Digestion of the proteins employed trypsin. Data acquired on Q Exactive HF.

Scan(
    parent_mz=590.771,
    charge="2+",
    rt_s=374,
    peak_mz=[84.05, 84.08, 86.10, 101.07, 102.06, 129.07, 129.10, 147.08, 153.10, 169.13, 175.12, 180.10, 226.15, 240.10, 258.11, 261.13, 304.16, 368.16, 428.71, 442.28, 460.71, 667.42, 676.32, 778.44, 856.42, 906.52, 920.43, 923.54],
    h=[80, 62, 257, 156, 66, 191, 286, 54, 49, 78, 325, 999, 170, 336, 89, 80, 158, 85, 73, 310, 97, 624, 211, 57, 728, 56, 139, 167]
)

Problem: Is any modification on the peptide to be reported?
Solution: Yes. Modification(s): oxidation on M2 and oxidation on M4.

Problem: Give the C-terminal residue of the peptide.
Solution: Residue: arginine (R).

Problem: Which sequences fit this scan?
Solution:
#1 LM[Oxidation]PM[Oxidation]KDEER | secure, 98%

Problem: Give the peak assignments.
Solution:
856.42	y7-CH4SO
175.12	y1
86.10	imm. L/I
676.32	y5
304.16	y2
920.43	y7
460.71	y7²⁺
84.05	imm. E-H2O
261.13	b2
428.71	y7-CH4SO²⁺
102.06	imm. E
84.08	imm. K-NH3

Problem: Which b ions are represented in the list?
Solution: b2.

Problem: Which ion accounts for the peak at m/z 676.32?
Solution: It is y5 at m/z 676.32: the last 5 residues (KDEER), charge 1+.

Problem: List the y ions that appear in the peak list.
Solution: y1, y2, y5 and y7.

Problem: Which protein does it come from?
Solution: Fructose-1,6-bisphosphatase (glpX, N0B2B8, Hyphomicrobium denitrificans), residues 255 to 263.